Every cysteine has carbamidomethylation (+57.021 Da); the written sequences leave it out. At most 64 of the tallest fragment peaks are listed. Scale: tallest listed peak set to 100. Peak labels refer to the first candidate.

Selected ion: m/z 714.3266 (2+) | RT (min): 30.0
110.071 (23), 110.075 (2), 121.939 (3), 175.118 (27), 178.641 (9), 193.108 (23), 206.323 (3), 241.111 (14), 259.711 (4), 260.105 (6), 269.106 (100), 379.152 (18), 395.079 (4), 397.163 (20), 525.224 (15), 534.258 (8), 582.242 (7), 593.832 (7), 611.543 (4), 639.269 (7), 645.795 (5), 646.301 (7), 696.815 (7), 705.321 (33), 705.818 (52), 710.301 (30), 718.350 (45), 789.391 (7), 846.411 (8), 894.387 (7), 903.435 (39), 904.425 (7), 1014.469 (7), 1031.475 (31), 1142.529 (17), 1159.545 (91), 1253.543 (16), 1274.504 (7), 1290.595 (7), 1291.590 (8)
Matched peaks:
m/z 175.118: y_1
m/z 534.258: y_4
m/z 718.350: y_6
m/z 789.391: y_7
m/z 846.411: y_8
m/z 903.435: y_9
m/z 1031.475: y_10
m/z 1159.545: y_11
m/z 1290.595: y_12
m/z 645.795: y_12^2
m/z 269.106: b_2
m/z 397.163: b_3
m/z 525.224: b_4
m/z 582.242: b_5
m/z 639.269: b_6
m/z 710.301: b_7
m/z 894.387: b_9
m/z 1253.543: b_12
m/z 1014.469: y_10-NH3
m/z 1142.529: y_11-NH3
m/z 379.152: b_3-H2O
m/z 241.111: a_2
m/z 705.321: precursor-H2O^2
m/z 705.818: precursor-NH3^2
m/z 260.105: internal MQ
m/z 110.071: imm H
m/z 646.301: y_12^2 isotope
m/z 1291.590: y_12 isotope
Top hit: HMQQGGAPSPFDR
Estimated confidence: near certain
Mods: none | Theoretical neutral mass: 1426.6412 Da | Share of listed intensity explained: 89% | From protein: ATP-dependent 6-phosphofructokinase, platelet type (PFKP, Q01813) | Position in protein: 671-683 | Measured neutral mass: 1426.639 Da

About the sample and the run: Species: Homo sapiens. Fragmentation mode: HCD.